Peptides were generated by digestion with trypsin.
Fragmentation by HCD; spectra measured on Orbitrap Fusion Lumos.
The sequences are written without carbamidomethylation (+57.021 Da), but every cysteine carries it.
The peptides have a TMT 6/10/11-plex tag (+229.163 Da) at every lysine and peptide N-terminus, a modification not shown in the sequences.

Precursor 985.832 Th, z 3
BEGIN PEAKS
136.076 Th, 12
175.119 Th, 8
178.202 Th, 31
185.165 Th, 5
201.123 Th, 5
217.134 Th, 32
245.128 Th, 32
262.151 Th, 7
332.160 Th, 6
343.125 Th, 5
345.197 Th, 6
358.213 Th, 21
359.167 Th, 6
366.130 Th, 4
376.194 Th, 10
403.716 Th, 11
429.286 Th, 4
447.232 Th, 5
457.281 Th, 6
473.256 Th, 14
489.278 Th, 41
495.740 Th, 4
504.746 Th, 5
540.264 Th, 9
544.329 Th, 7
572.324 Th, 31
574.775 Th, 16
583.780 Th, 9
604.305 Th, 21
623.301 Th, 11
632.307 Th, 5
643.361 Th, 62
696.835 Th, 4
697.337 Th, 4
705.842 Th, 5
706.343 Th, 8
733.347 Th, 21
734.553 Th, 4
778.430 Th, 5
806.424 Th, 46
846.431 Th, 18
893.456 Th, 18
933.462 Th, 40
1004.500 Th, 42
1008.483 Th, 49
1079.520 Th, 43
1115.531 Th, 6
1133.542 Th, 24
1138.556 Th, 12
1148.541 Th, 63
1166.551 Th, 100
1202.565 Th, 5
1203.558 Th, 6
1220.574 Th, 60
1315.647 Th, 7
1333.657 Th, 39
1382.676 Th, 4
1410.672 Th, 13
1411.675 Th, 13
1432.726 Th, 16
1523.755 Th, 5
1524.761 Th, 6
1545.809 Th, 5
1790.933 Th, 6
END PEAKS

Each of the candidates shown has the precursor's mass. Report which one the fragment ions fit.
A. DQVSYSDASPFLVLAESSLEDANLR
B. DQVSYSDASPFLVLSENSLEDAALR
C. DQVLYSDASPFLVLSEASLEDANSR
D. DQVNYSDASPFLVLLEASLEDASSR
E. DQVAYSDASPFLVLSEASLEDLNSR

E, i.e. DQVAYSDASPFLVLSEASLEDLNSR.

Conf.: 0.99
Peak annotations:
- immonium Y, 136.08
- y1, 175.12
- int LS, 201.12
- int PF-CO, 217.13
- int PF, 245.13
- y2, 262.15
- int SPF, 332.16
- b1, 345.20
- int PFL, 358.21
- y3-NH3, 359.17
- int YSD, 366.13
- y3, 376.19
- int PFLV, 457.28
- b2, 473.26
- y4, 489.28
- a3, 544.33
- b3, 572.32
- y5, 604.31
- b4, 643.36
- y6, 733.35
- a5, 778.43
- b5, 806.42
- y7, 846.43
- b6, 893.46
- y8, 933.46
- y9, 1004.50
- b7, 1008.48
- b8, 1079.52
- y10-H2O, 1115.53
- y10, 1133.54
- a9, 1138.56
- b9-H2O, 1148.54
- b9, 1166.55
- y11-H2O, 1202.57
- y11-NH3, 1203.56
- y11, 1220.57
- y12-H2O, 1315.65
- y12, 1333.66
- a11, 1382.68
- b11, 1410.67
- b11 isotope, 1411.68
- y13, 1432.73
- b12, 1523.76
- b12 isotope, 1524.76
- y14, 1545.81